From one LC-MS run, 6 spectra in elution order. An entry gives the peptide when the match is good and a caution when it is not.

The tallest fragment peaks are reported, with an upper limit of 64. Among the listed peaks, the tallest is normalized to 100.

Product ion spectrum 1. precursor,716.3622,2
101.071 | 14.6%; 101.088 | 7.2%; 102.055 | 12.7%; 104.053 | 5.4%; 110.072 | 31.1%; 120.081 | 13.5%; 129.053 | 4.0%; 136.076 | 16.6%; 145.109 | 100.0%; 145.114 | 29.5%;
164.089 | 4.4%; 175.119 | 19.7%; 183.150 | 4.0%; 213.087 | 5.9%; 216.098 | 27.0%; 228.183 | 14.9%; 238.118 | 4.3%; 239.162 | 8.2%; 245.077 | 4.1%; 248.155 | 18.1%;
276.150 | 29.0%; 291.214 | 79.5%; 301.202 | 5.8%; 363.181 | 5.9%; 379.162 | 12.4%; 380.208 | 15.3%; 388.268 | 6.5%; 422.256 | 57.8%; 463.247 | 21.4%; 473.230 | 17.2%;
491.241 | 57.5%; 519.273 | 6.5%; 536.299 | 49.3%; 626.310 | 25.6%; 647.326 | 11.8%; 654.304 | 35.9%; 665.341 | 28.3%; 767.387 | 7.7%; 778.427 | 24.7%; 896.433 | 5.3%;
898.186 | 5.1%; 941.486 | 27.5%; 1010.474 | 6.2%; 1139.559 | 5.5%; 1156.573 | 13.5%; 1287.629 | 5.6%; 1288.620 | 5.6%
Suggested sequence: [iTRAQ4plex]-MSQYLENMK[iTRAQ4plex]
P(correct): 0.99
Next best: none
Matched peaks: intact tag at 145.109, y1 at 291.214, y2 at 422.256, b3 at 491.241, y3 at 536.299, b4 at 654.304, b1 at 276.150, y4 at 665.341, y6 at 941.486, internal-SQ at 216.098, a4 at 626.310, y5 at 778.427, a3 at 463.247, a1 at 248.155, b3-18 at 473.230, imm(Y) at 136.076, imm(Q) at 101.071, y8 at 1156.573, imm(E) at 102.055, internal-SQY at 379.162, y4-18 at 647.326, b5 at 767.387, y3-17 at 519.273, b7 at 1010.474, b2 at 363.181, y8-17 at 1139.559, imm(M) at 104.053, b6 at 896.433

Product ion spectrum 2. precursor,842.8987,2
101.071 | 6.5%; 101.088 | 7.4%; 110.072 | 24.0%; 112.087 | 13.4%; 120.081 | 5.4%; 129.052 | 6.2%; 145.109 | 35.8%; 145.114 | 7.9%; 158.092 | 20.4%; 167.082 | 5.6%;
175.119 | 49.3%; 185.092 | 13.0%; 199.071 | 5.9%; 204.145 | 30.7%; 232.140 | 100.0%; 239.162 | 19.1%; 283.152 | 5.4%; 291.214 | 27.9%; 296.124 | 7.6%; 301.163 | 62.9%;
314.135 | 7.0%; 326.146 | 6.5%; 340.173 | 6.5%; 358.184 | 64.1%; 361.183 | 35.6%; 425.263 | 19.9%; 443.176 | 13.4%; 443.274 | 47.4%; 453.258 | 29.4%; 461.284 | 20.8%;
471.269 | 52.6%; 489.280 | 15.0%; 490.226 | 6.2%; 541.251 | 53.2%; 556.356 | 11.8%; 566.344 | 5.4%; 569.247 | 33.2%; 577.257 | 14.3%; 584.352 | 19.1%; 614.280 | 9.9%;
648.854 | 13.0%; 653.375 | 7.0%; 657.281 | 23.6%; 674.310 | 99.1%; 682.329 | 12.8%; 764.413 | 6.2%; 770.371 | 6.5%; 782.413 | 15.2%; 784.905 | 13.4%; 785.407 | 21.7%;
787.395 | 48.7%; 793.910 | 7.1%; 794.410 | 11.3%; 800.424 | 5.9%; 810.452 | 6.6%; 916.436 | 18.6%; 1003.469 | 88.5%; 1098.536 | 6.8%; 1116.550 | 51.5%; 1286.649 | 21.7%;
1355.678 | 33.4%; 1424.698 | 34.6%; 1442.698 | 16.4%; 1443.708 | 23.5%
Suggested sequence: [iTRAQ4plex]-SS[Phospho]GLISELPSEEGR
P(correct): 0.98
Next best: none
Matched peaks: b1 at 232.140, y6 at 674.310, y9 at 1003.469, b3-98 at 358.184, b2-98 at 301.163, a4 at 541.251, b4-98 at 471.269, y10 at 1116.550, y1 at 175.119, y7 at 787.395, intact tag at 145.109, y3 at 361.183, b12-98 at 1355.678, b4 at 569.247, a1 at 204.145, y6-17 at 657.281, y12 at 1286.649, y1-17 at 158.092, b5-98 at 584.352, y8 at 916.436, y5 at 577.257, imm(R-17) at 112.087, internal-PSEE at 443.176, internal-PS at 185.092, b5 at 682.329, p-98^2 iso1 at 794.410, internal-PSE-18 at 296.124, p-98^2 at 793.910, internal-PSE at 314.135, y10-18 at 1098.536, y7-17 at 770.371, y4 at 490.226, b7-98 at 800.424, internal-PS-18 at 167.082

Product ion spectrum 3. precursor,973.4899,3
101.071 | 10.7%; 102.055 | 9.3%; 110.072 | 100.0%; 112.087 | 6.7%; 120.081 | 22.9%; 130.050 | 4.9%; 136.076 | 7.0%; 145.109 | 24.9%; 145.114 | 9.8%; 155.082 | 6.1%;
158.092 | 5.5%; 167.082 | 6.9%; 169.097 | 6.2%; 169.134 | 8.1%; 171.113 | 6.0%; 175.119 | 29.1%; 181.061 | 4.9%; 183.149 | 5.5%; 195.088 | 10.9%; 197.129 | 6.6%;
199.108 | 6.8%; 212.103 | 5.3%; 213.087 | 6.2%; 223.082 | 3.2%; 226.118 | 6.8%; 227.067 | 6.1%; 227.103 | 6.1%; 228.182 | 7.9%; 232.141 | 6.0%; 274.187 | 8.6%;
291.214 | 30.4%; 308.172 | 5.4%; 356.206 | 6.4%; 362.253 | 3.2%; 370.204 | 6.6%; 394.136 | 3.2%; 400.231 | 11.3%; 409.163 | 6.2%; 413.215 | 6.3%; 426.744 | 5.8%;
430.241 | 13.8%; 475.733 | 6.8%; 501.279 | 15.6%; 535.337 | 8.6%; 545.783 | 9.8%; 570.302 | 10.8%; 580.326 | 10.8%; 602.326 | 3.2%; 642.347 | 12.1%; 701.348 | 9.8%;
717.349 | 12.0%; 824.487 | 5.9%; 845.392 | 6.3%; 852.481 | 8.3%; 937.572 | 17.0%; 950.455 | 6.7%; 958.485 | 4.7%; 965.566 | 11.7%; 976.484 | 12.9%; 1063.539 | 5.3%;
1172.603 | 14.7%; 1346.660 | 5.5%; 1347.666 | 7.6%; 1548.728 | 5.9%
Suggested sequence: [iTRAQ4plex]-RSNS[Phospho]APLIHGLSDSSPVFQAEAPSAR
P(correct): 0.45
Next best: [iTRAQ4plex]-RS[Phospho]NSAPLIHGLSDSSPVFQAEAPSAR 0.40
Matched peaks for the first candidate: imm(H) at 110.072, y1 at 175.119, intact tag at 145.109, imm(F) at 120.081, y5 at 501.279, y11 at 1172.603, y4 at 430.241, y9 at 976.484, b5-98 at 642.347, b8-98 at 965.566, internal-HG at 195.088, b10-98^2 at 580.326, imm(Q) at 101.071, imm(E) at 102.055, b7-98 at 852.481, internal-PV-28 at 169.134, y13 iso1 at 1347.666, b7^2 at 475.733, b7 at 950.455, imm(R-17) at 112.087, internal-PV at 197.129, b6-98^2 at 370.204, y4-17 at 413.215, internal-AP at 169.097, internal-GL at 171.113, y15 at 1548.728, b7-98^2 at 426.744, y13 at 1346.660, y1-17 at 158.092, internal-IHG at 308.172, b8 at 1063.539, y9-18 at 958.485

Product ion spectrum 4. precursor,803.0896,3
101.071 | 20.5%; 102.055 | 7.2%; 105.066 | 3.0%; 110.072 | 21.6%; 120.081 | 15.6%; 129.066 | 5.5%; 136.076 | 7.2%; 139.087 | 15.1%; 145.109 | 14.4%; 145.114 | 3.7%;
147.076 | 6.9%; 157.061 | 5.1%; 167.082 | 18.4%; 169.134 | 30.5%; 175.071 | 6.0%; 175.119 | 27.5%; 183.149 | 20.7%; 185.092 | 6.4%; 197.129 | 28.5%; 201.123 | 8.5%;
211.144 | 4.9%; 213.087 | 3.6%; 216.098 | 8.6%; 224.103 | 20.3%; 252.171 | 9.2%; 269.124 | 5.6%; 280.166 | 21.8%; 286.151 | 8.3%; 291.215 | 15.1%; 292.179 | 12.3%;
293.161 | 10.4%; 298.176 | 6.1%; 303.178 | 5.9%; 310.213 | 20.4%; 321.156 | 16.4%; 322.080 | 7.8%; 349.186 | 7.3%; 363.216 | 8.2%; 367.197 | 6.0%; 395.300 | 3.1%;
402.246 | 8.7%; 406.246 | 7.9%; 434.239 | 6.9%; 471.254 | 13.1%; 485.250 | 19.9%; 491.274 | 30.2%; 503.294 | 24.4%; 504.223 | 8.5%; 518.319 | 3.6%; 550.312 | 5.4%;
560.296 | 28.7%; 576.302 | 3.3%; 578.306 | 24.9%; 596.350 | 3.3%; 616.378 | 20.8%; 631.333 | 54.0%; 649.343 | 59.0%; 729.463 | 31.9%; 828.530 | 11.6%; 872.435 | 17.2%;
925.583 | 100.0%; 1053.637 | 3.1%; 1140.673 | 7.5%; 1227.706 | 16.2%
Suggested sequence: [iTRAQ4plex]-FAQSAPGS[Phospho]PLSSQPVLITVQR
P(correct): 0.99
Next best: none
Matched peaks: y8 at 925.583, b5 at 649.343, b5-18 at 631.333, y6 at 729.463, internal-PV-28 at 169.134, b3 at 491.274, b4-18 at 560.296, internal-PV at 197.129, y1 at 175.119, b4 at 578.306, y4 at 503.294, internal-PLS-18 at 280.166, y5 at 616.378, internal-PL-28 at 183.149, imm(Q) at 101.071, internal-PVL at 310.213, b8-98 at 872.435, y11 at 1227.706, imm(F) at 120.081, intact tag at 145.109, b1 at 292.179, y7 at 828.530, y3 at 402.246, internal-QS at 216.098, internal-LS at 201.123, y2-17 at 286.151, b2 at 363.216, internal-PGS[Phospho] at 322.080, y10 at 1140.673, internal-SS-28 at 147.076, internal-PLS at 298.176, internal-SS at 175.071, y2 at 303.178, a4 at 550.312, internal-SS-18 at 157.061, internal-PL at 211.144, y9-18^2 at 518.319, y9 at 1053.637

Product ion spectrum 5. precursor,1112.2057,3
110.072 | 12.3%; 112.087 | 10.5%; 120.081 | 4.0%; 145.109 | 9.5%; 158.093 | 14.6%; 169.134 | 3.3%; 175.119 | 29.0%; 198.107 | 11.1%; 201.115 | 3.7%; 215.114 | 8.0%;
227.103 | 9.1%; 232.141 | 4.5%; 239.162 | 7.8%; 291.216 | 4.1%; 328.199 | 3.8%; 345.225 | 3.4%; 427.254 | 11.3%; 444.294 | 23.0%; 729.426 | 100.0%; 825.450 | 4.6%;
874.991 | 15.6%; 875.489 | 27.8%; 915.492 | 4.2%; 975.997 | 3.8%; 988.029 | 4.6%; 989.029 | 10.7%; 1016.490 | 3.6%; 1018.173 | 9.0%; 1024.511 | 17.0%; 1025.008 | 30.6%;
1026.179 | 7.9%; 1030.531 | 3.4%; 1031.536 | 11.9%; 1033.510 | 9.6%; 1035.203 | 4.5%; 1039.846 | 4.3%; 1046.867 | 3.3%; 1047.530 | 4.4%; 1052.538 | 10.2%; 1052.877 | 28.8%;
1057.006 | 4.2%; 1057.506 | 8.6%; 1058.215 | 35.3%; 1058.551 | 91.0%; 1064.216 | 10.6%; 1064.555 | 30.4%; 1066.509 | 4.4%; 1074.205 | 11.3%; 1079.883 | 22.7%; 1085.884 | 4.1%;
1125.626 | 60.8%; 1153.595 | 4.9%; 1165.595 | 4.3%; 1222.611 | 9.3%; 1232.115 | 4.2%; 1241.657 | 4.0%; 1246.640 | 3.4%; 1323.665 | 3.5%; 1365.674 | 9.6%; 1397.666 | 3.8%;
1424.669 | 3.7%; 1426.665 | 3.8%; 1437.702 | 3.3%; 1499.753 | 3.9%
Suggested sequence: [iTRAQ4plex]-RGS[Phospho]MNNEM[Oxidation]LSPEVGPVRDPLADGVEVLGR
P(correct): 0.40
Next best: [iTRAQ4plex]-RGS[Phospho]M[Oxidation]NNEMLSPEVGPVRDPLADGVEVLGR 0.25; [iTRAQ4plex]-RGSM[Oxidation]NNEMLS[Phospho]PEVGPVRDPLADGVEVLGR 0.20
Matched peaks for the first candidate: y7 at 729.426, y11 at 1125.626, y1 at 175.119, y17^2 iso1 at 875.489, y4 at 444.294, y17^2 at 874.991, y1-17 at 158.093, b3-98 at 427.254, imm(R-17) at 112.087, intact tag at 145.109, y2-17 at 215.114, y19^2 at 988.029, y16^2 at 825.450, y2 at 232.141, y9 at 915.492, y3-17 at 328.199, y3 at 345.225

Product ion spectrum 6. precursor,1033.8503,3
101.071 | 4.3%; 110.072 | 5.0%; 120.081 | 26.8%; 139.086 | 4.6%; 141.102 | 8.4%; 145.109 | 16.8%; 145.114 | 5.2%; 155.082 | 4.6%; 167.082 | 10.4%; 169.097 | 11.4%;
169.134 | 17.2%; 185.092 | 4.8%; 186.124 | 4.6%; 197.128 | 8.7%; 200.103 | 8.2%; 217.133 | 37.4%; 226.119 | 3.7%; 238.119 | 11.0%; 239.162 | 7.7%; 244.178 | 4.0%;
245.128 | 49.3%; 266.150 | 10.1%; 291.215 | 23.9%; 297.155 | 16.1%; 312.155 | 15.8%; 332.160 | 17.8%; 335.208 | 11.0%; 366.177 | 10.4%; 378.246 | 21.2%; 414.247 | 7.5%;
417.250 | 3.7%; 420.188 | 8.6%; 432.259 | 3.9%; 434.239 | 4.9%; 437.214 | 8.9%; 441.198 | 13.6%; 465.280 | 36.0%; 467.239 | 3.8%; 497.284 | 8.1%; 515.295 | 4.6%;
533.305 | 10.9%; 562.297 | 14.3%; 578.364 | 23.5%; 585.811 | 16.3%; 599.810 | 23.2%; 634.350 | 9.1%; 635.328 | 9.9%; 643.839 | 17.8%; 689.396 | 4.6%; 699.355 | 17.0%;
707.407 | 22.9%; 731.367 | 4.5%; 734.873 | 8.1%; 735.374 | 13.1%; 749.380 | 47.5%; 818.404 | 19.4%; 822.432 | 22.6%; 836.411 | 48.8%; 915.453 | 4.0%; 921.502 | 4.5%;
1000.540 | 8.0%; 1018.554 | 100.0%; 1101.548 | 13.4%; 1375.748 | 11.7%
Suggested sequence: [iTRAQ4plex]-VSTTTDSPVS[Phospho]PAQAASPFIPVDELSSK[iTRAQ4plex]
P(correct): 0.98
Next best: none
Matched peaks: y8 at 1018.554, internal-PF at 245.128, b7 at 836.411, b6 at 749.380, internal-PF-28 at 217.133, y3 at 465.280, imm(F) at 120.081, y1 at 291.215, y4 at 578.364, y5 at 707.407, y6 at 822.432, y2 at 378.246, b7-18 at 818.404, internal-SPF at 332.160, internal-PV-28 at 169.134, intact tag at 145.109, internal-PAQ at 297.155, internal-PVD at 312.155, internal-PVDE at 441.198, b10-98 at 1101.548, y11 at 1375.748, internal-PA at 169.097, b4 at 533.305, internal-SP-18 at 167.082, b5 at 634.350, internal-PV at 197.128, internal-PA-28 at 141.102, internal-AQ at 200.103, y8-18 at 1000.540, b3-18 at 414.247, internal-SP at 185.092, b4-18 at 515.295, y5-18 at 689.396, b6-18 at 731.367, y7 at 921.502, imm(Q) at 101.071, b8-18 at 915.453, b1 at 244.178, b3 at 432.259

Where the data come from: Source organism: Mus musculus. Recorded for this sample: material: primary astrocytes; extract: singly phosphorylated peptides; fraction: 2. Digestion enzyme: trypsin. Spectra from Q Exactive.